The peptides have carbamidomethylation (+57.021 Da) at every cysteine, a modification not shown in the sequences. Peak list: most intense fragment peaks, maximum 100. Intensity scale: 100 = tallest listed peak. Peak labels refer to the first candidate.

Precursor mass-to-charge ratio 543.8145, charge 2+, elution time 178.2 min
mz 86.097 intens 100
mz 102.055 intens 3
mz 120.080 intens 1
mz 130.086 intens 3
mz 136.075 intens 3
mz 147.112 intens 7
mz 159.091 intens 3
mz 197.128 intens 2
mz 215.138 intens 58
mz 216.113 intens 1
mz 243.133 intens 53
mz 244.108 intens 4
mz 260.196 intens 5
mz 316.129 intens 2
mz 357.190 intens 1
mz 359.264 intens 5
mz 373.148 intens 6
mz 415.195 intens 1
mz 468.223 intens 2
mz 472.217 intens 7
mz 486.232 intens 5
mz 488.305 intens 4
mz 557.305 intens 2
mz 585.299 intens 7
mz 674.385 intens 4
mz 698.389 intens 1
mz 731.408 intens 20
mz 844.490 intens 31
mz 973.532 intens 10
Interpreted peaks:
147.112  y1 +K
260.196  y2 +I
359.264  y3 +V
488.305  y4 +E
674.385  y5 +W
731.408  y6 +G
844.490  y7 +L
973.532  y8 +E
243.133  b2 +IE
130.086  y1-NH3
215.138  a2
216.113  int. GW-CO
244.108  int. GW
316.129  int. WE
357.190  int. LGW
373.148  int. GWE
415.195  int. WEV
472.217  int. GWEV
486.232  int. ELGW
86.097  imm L/I
102.055  imm E
159.091  imm W
Matches:
1) IELGWEVIK, probability 0.99
Molecular formula: C52H83N11O14; Monoisotopic mass: 1085.6121 Da; Explained intensity: 95%; Bonds covered: 8 of 8; Protein: Serine-protein kinase ATM (ATM, Q13315); Neutral mass: 1085.614 Da; Order not shown by the fragments: none

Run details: Sample: Homo sapiens. Sample details: material: peripheral blood mononuclear cell nuclear extract; treatment: none (nuclear proteome); extract: nuclear extract, FASP digest; method: label-free, SAX fractionation; fraction: SAX pH 6. Proteins were digested with trypsin. The data were collected using HCD fragmentation.